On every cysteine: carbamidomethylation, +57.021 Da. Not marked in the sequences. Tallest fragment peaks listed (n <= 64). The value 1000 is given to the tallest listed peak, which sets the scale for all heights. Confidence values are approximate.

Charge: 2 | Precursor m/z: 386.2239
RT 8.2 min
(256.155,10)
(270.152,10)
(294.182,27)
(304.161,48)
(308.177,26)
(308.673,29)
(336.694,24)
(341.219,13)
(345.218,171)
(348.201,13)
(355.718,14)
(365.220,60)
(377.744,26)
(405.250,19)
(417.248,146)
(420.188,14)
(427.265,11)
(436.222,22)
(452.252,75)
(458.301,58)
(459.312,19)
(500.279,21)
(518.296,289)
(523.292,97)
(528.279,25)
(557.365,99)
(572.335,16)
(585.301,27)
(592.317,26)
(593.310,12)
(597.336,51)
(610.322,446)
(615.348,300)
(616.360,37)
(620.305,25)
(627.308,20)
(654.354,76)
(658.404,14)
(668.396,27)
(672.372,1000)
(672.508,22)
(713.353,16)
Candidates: {"VGPTIER": 0.99}
Theoretical neutral mass: 770.4287 Da; Intensity explained: 57%; Cleavages seen: 6 of 6; Observed mass: 770.433 Da
Peak labels:
672.372 y6
615.348 y5
518.296 y4
417.248 y3
654.354 y6-H2O
597.336 b6
304.161 y2
308.177 y5 2+
336.694 y6 2+
500.279 y4-H2O
Probable co-eluting peptide: YSASAFK [z=2] - y2 294.182, y3 365.220, y4 452.252, y5 523.292, y6 610.322

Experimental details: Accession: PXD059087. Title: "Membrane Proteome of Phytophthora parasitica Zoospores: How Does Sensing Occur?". The sample is from Phytophthora nicotianae. Sample details: material: zoospore flagella membrane fraction; time: zoospore stage; medium: V8 liquid medium, then 2% water agar for 7 days, zoospores released in water; extract: membrane-enriched (Mem-PER), SDS-PAGE gel band in-gel tryptic digest. The proteins were cleaved with trypsin. Tandem mass spectra were obtained on timsTOF Pro.